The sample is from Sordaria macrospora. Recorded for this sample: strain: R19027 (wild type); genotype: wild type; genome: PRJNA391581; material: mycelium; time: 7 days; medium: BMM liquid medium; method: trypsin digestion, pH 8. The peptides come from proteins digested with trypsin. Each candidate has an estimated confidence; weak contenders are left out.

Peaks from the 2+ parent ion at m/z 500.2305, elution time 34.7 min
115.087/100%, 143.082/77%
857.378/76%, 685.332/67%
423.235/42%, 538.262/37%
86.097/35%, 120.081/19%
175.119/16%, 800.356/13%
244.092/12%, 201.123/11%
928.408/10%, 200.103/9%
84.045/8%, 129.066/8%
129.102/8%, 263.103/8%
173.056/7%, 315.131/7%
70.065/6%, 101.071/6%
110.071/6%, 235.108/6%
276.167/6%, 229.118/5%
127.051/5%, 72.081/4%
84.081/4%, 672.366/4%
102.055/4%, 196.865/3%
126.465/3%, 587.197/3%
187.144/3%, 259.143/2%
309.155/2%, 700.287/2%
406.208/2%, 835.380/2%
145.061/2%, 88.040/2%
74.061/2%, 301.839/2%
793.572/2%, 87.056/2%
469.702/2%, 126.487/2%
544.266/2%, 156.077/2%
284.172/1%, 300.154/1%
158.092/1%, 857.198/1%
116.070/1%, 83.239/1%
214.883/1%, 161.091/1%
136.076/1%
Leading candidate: AAGDFDFTR
Est. probability: 99%
Modified residues: none
Molecular formula: C44H62N12O15
Precursor mass error: +0.7 ppm
Intensity explained: 79%
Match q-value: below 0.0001
Protein match: Hydantoinase (SMACR_01476, A0A8S8ZRW5)
Species: Sordaria macrospora
Precursor neutral mass: 998.446 Da
Order not shown by the fragments: none
Fragment ions:
115.09  a2
143.08  b2
857.38  y7
685.33  y5
423.24  y3
538.26  y4
120.08  imm. F
175.12  y1
800.36  y6
244.09  internal AGD
928.41  y8
200.10  b3
129.07  internal AG
263.10  internal DF
173.06  internal GD
315.13  b4
101.07  internal AG-CO
235.11  internal DF-CO
276.17  y2
259.14  y2-NH3
406.21  y3-NH3
145.06  internal GD-CO
88.04  imm. D
74.06  imm. T
158.09  y1-NH3